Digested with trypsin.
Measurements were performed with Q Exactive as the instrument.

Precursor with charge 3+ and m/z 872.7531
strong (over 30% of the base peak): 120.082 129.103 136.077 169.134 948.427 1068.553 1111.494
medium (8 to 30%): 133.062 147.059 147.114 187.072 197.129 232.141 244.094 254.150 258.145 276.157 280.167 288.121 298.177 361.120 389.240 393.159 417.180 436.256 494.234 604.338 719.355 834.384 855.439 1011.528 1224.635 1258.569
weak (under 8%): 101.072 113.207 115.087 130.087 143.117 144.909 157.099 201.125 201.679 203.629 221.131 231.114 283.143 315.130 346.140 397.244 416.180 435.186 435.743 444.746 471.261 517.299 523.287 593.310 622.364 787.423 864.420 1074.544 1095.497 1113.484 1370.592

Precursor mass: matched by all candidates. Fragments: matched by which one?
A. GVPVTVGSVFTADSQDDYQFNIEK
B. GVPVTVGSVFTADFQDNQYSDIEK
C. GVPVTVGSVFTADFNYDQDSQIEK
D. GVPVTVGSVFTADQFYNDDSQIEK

GVPVTVGSVFTADQFYNDDSQIEK, choice D. Ion matches (b and y): 5 for A, 6 for B, 8 for C and 12 for D.

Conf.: confident, 99%
Fragment matches: immonium Q (101.072) | immonium F (120.082) | a2 (129.103) | y1-NH3 (130.087) | immonium Y (136.077) | y1 (147.114) | b2 (157.099) | internal-VP-CO (169.134) | internal-AD (187.072) | internal-VP (197.129) | internal-VT (201.125) | internal-DQ (244.094) | b3 (254.150) | y2-H2O (258.145) | y2 (276.157) | internal-PVT-H2O (280.167) | internal-TAD (288.121) | internal-PVT (298.177) | internal-ADQ (315.130) | y3 (389.240) | internal-VPVT (397.244) | internal-TADQ (416.180) | internal-FTAD (435.186) | b5-H2O (436.256) | y4 (517.299) | y5 (604.338) | y6 (719.355) | y7 (834.384) | y8 (948.427) | y9 (1111.494) | y10 (1258.569)